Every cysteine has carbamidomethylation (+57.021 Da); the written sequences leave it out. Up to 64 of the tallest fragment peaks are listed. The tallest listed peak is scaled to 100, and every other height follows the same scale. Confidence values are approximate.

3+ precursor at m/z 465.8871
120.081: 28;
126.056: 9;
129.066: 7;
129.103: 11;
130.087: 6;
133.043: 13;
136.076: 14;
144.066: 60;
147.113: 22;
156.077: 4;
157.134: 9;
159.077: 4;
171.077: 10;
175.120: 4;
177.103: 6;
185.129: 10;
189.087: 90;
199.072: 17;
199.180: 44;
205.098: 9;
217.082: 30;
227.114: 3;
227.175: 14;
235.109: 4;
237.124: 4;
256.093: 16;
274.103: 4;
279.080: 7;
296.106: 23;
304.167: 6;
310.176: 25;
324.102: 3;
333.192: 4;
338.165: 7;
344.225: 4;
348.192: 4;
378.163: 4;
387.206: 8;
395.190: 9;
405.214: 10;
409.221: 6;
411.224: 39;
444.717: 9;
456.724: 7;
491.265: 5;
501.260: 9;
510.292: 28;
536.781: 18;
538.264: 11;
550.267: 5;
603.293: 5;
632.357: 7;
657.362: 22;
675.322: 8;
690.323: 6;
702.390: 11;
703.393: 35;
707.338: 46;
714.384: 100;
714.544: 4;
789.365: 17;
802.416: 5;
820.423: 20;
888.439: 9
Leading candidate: CYALVNHEFSR
Confidence: 99%
Modified residues: only the fixed ones
Precursor mass error: -0.5 ppm
Explained intensity: 19%
Bond coverage: 8 of 10
Protein's organism: Aspergillus oryzae
Neutral mass: 1394.639 Da
Residues the ladder does not order: C1-Y2, F9-S10
Fragment annotation: 120.081 -> F immonium, 133.043 -> a1, 136.076 -> Y immonium, 175.120 -> y1, 296.106 -> a2, 324.102 -> b2, 338.165 -> y5++, 395.190 -> y6++, 409.221 -> y3, 444.717 -> y7++, 501.260 -> y8++, 536.781 -> y9++, 538.264 -> y4, 675.322 -> y5, 789.365 -> y6, 888.439 -> y7
Likely also present: DTGFVTYK [z=2] - 147.113 -> y1, 217.082 -> b2, 274.103 -> b3, 310.176 -> y2, 411.224 -> y3, 510.292 -> y4, 657.362 -> y5, 714.384 -> y6

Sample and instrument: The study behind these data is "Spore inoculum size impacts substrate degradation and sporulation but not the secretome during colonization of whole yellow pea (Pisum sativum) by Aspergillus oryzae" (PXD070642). The study covers Lathyrus oleraceus and Aspergillus oryzae RIB40. The sample: material: aqueous extract of colonized pea; time: 7 days; medium: whole yellow pea (solid-state fermentation). The protease used was trypsin. These spectra were measured on Orbitrap Exploris 480.